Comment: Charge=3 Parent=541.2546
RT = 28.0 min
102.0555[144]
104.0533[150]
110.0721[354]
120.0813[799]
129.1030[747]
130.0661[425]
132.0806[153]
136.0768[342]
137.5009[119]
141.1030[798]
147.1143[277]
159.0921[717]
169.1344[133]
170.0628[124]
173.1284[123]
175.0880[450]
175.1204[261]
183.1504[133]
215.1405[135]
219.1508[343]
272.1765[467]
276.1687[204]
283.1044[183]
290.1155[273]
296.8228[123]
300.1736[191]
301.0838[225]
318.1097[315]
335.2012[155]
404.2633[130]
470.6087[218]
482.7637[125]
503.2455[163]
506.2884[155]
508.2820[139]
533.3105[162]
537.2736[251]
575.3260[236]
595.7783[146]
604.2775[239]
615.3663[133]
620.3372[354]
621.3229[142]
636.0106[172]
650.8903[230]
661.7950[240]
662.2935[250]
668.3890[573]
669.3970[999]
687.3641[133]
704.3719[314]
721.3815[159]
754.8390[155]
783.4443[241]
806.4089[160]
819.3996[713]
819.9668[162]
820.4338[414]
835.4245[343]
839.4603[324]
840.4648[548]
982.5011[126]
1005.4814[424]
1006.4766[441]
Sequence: IWDW(+15.99)WDENGKTR, 90%
PTMs: oxidation on W4 | Bond coverage: 10 of 11 | Protein match: Sulfite reductase (NADPH) (DEACI_0668, A0A8S0W6P1) | Protein's organism: Acididesulfobacillus acetoxydans | Measured neutral mass: 1620.742 Da
Assigned peaks: {"immonium W": 159.09, "y7": 819.40, "a2": 272.18, "y8+i": 1006.48, "y8": 1005.48, "y6": 704.37, "y1": 175.12, "y10²⁺+i": 662.29, "y10²⁺": 661.80, "y9²⁺": 604.28, "y5": 575.33, "y2": 276.17, "b2": 300.17, "y8²⁺": 503.25, "y11²⁺": 754.84, "immonium E": 102.06, "y3": 404.26}

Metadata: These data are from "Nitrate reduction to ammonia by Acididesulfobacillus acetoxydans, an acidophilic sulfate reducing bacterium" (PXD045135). organism=Acididesulfobacillus acetoxydans. Recorded for this sample: strain: DSM 29876; material: cells; medium: anoxic basal medium with glycerol and yeast extract; time: mid-exponential phase; treatment: nitrate as electron acceptor (20 mM nitrate). Protease: trypsin. Data were collected with HCD fragmentation on Orbitrap Exploris 480.